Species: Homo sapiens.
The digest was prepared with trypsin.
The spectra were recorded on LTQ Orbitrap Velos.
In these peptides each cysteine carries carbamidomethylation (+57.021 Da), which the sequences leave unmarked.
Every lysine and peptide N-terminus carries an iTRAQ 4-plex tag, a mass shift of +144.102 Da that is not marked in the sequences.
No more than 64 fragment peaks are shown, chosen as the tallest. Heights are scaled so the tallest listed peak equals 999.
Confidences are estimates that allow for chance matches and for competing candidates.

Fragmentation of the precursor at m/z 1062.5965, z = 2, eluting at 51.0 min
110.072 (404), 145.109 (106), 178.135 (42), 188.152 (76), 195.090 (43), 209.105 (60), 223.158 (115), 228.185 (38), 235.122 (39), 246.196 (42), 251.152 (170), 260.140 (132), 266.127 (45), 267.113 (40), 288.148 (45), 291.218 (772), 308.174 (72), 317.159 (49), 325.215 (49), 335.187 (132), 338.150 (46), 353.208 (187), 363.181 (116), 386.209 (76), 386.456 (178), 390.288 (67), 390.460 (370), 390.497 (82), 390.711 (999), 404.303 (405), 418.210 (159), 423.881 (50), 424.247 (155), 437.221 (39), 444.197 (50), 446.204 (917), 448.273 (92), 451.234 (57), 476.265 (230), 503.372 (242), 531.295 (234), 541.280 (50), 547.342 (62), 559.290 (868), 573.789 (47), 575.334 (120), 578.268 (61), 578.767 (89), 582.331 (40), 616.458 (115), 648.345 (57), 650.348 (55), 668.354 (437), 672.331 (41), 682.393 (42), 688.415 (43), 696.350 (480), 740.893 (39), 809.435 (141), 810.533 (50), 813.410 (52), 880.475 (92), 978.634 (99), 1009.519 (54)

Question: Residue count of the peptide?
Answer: Residues: 17.

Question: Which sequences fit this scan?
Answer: DGELHIAEHPAGHLVLK (firm, 99%)

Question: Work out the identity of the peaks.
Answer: {"110.072": "H immonium", "145.109": "intact tag", "195.090": "internal-GH", "223.158": "internal-LH-28", "235.122": "internal-HP", "251.152": "internal-LH", "260.140": "b1", "266.127": "internal-AGH", "267.113": "internal-EH", "291.218": "y1", "308.174": "internal-GHL", "317.159": "b2", "338.150": "internal-AEH", "363.181": "internal-HPAG", "404.303": "y2", "418.210": "a3", "437.221": "internal-GELH", "446.204": "b3", "451.234": "internal-HIAE", "476.265": "internal-PAGHL", "503.372": "y3", "531.295": "a4", "541.280": "b4-18", "559.290": "b4", "573.789": "b9^2", "575.334": "internal-PAGHLV", "616.458": "y4", "668.354": "a5", "696.350": "b5", "809.435": "b6", "810.533": "y6", "880.475": "b7", "978.634": "y8", "1009.519": "b8"}